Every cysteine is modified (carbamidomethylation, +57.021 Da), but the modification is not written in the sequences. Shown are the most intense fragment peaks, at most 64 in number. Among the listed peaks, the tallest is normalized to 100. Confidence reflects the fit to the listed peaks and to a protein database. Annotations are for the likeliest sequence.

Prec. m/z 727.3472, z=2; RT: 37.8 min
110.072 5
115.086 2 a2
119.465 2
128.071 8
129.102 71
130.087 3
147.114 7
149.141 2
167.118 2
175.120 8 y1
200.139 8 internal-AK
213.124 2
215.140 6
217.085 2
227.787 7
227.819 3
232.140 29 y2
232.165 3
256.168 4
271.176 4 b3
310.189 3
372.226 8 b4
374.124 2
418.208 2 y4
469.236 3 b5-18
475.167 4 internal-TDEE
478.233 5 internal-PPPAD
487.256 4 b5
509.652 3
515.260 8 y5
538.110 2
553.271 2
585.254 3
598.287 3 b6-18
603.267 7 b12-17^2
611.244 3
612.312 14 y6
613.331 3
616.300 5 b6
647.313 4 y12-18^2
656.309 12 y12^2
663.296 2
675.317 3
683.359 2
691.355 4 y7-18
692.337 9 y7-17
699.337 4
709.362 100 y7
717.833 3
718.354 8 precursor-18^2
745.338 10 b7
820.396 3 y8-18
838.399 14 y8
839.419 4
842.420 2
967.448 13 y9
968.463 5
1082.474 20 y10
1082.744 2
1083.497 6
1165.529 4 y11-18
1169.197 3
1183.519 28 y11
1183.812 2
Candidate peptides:
1) AAKTDEEPPPADGR 0.99
Modifications: none
Intensity explained: 65%
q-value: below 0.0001
Protein match: Uncharacterized protein KIAA1143 homolog (Q8K039)
Position in protein: 81-94
Taxon: Mus musculus
Order not fixed by the main ion series: A11-D12

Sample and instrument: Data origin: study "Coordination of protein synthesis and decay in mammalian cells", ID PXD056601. The sample derives from Mus musculus. Digestion of the proteins employed trypsin. Run on Orbitrap Exploris 480, fragmented with HCD.